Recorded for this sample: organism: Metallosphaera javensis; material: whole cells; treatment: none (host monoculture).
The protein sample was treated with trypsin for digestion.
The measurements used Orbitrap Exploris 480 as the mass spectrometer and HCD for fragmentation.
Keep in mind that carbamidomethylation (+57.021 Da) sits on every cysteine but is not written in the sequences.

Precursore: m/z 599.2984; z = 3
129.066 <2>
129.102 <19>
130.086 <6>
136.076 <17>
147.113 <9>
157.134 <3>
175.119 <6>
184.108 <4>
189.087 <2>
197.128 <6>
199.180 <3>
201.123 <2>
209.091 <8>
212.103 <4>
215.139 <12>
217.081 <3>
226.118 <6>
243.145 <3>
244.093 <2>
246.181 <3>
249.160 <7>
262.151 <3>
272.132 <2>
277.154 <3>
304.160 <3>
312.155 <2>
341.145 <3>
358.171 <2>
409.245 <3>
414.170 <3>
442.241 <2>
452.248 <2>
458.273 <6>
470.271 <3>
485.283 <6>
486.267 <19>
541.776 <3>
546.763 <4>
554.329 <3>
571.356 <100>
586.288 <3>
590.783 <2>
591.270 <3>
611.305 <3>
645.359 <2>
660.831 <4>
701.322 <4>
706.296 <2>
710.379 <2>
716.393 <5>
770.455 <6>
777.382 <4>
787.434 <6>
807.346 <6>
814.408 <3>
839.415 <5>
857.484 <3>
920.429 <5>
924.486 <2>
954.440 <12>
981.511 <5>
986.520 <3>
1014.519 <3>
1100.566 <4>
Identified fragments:
175.119	y1
304.160	y2
645.359	y5
716.393	y6
787.434	y7
924.486	y8
981.511	y9
777.382	y14++
660.831	y12-NH3++
312.155	b3-H2O
215.139	a2
Candidate: EISEQDLGHAALVEER
Estimated probability: 90%
Calculated mass: 1794.8748 Da | Explained intensity: 13% | Cleavages seen: 8 of 15 | Observed mass: 1794.873 Da | Specificity: one end was not made by the enzyme